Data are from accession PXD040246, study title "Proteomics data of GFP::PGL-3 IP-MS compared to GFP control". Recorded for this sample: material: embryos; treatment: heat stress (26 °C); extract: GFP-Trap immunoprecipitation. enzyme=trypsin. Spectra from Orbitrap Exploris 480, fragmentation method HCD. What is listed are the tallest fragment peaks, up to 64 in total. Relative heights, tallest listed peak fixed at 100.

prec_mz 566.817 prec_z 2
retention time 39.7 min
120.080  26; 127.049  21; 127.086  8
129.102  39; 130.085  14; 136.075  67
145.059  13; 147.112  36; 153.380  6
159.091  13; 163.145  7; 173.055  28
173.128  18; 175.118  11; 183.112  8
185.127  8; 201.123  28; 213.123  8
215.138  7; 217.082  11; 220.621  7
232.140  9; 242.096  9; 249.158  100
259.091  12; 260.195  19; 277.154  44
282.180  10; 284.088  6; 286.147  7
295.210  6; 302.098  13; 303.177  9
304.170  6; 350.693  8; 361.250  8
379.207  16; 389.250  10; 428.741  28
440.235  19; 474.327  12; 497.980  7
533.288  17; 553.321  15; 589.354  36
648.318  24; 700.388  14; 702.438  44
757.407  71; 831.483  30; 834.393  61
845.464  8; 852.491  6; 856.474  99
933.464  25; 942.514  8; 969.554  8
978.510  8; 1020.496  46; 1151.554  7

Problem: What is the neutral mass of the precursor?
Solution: Subtract 1.00728 from the m/z and multiply the result by 2: 1131.619 Da.

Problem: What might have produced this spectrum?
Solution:
- YIVGFLHAGR [firm, 99%]

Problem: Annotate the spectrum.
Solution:
imm. F: 120.080
imm. Y: 136.075
y1: 175.118
y2: 232.140
a2: 249.158
b2: 277.154
y3-NH3: 286.147
y3: 303.177
y6^2: 350.693
y7^2: 379.207
y8^2: 428.741
y4: 440.235
y5: 553.321
y6: 700.388
y7: 757.407
y8: 856.474
y9: 969.554

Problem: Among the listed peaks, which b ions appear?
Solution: b2.

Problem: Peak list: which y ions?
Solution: y1, y2, y3, y4, y5, y6, y7, y8 and y9.